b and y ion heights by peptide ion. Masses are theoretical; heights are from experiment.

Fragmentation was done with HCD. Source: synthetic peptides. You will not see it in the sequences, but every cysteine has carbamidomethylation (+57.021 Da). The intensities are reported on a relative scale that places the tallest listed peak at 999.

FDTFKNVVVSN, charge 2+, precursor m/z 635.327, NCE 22
BEGIN PEAKS
* 263.1026   290 (b2+)
* 319.1612   759 (y3+)
* 320.1605   40 (b5++)
* 364.1503   90 (b3+)
* 418.2296   160 (y4+)
* 426.7162   30 (b7++)
* 476.2504   180 (b8++)
* 504.2797   80 (y9++)
* 511.2187   30 (b4+)
* 631.3409   20 (y6+)
* 639.3137   30 (b5+)
* 753.3566   30 (b6+)
* 759.4359   90 (y7+)
* 852.4250   330 (b7+)
* 906.5043   90 (y8+)
* 951.4935   999 (b8+)
* 1007.5520   170 (y9+)
* 1122.5790   30 (y10+)
END PEAKS

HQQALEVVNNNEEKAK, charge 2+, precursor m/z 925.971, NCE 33
BEGIN PEAKS
* 147.1128   46 (y1+)
* 218.1499   116 (y2+)
* 266.1248   999 (b2+)
* 346.2449   232 (y3+)
* 394.1833   232 (b3+)
* 465.2205   349 (b4+)
* 475.2875   163 (y4+)
* 567.2885   23 (b10++)
* 578.3045   279 (b5+)
* 604.3301   46 (y5+)
* 624.3100   23 (b11++)
* 688.8313   23 (b12++)
* 707.3471   349 (b6+)
* 718.3730   70 (y6+)
* 793.4127   23 (y14++)
* 806.4155   325 (b7+)
* 832.4159   139 (y7+)
* 852.9186   163 (b15++)
* 857.4420   139 (y15++)
* 905.4839   232 (b8+)
* 946.4589   349 (y8+)
* 1019.5269   93 (b9+)
* 1045.5272   395 (y9+)
* 1133.5698   46 (b10+)
* 1144.5957   232 (y10+)
* 1273.6383   325 (y11+)
* 1376.6553   93 (b12+)
* 1386.7223   232 (y12+)
* 1457.7594   302 (y13+)
* 1505.6979   116 (b13+)
* 1585.8180   349 (y14+)
* 1633.7928   23 (b14+)
* 1713.8766   46 (y15+)
END PEAKS

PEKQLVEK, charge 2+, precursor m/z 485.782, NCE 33
BEGIN PEAKS
* 147.1128   989 (y1+)
* 227.1026   559 (b2+)
* 276.1554   559 (y2+)
* 298.6738   20 (b5++)
* 348.2080   50 (b6++)
* 355.1976   240 (b3+)
* 372.7343   70 (y6++)
* 375.2238   240 (y3+)
* 412.7292   20 (b7++)
* 437.2556   50 (y7++)
* 483.2562   350 (b4+)
* 488.3079   330 (y4+)
* 596.3402   310 (b5+)
* 616.3665   370 (y5+)
* 695.4086   210 (b6+)
* 744.4614   999 (y6+)
* 824.4512   130 (b7+)
* 873.5040   819 (y7+)
END PEAKS